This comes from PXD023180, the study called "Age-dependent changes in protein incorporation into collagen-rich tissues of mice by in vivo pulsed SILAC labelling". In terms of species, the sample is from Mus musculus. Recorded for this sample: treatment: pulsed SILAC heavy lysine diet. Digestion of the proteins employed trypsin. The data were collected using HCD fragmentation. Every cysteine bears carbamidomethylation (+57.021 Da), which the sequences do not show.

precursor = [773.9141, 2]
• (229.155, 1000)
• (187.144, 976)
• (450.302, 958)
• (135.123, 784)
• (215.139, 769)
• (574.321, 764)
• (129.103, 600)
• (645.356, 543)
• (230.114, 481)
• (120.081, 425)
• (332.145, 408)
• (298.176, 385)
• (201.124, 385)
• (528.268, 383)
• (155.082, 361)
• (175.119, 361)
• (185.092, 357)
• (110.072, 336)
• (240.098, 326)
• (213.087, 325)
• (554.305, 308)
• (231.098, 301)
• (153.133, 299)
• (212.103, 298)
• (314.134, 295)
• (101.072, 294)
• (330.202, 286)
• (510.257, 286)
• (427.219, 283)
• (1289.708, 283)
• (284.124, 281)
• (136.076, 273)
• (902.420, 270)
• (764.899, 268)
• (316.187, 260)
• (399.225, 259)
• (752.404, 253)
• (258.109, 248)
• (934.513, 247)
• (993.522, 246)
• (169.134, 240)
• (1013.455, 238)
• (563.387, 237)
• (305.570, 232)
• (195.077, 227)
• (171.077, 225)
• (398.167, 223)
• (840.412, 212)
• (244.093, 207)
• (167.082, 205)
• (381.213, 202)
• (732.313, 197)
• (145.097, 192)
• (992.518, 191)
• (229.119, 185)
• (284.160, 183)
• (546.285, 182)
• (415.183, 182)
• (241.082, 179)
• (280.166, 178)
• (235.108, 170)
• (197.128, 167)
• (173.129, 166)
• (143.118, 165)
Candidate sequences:
1) QEPGENSEILPSLK(+6.02) (45%)
Neutral mass: 1545.814 Da
Annotated peaks: 101.07: a1 | 135.12: y1-18 | 153.13: y1 | 230.11: a2 | 240.10: b2-18 | 241.08: b2-17 | 258.11: b2 | 450.30: y4 | 563.39: y5 | 645.36: y12^2 | 764.90: p-18^2 | 1289.71: y12